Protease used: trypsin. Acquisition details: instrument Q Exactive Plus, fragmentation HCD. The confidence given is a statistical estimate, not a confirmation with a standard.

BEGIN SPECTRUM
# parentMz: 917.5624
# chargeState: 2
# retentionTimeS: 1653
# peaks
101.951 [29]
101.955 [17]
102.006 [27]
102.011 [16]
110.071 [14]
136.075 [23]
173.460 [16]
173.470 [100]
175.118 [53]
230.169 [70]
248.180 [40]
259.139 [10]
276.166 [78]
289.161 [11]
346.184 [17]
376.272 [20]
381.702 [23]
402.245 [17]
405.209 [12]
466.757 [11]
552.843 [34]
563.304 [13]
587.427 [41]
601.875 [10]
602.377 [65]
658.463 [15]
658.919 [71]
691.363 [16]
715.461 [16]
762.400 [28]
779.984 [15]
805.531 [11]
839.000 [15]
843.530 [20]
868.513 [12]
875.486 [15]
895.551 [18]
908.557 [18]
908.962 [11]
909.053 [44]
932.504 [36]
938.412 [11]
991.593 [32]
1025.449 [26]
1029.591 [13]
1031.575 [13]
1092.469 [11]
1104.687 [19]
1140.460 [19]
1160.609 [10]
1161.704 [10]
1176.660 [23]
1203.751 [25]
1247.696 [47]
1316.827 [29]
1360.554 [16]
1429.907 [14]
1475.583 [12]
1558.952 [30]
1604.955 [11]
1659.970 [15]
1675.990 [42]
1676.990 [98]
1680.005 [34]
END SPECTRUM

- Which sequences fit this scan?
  {"[+229.1629]-K[+229.1629]AFGELVLIETR": 0.99}

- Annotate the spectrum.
  175.118 y1 | 276.166 y2 | 405.209 y3 | 843.530 y7 | 1029.591 y9 | 1176.660 y10 | 1247.696 y11 | 587.427 b1 | 658.463 b2 | 805.531 b3 | 991.593 b5 | 1104.687 b6 | 552.843 b6^2 | 1203.751 b7 | 602.377 b7^2 | 1316.827 b8 | 658.919 b8^2 | 1429.907 b9 | 715.461 b9^2 | 1558.952 b10 | 779.984 b10^2 | 259.139 y2-NH3 | 908.557 precursor-H2O^2 | 909.053 precursor-NH3^2 | 230.169 whole tag

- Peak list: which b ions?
  b1, b2, b3, b5, b6, b7, b8, b9 and b10.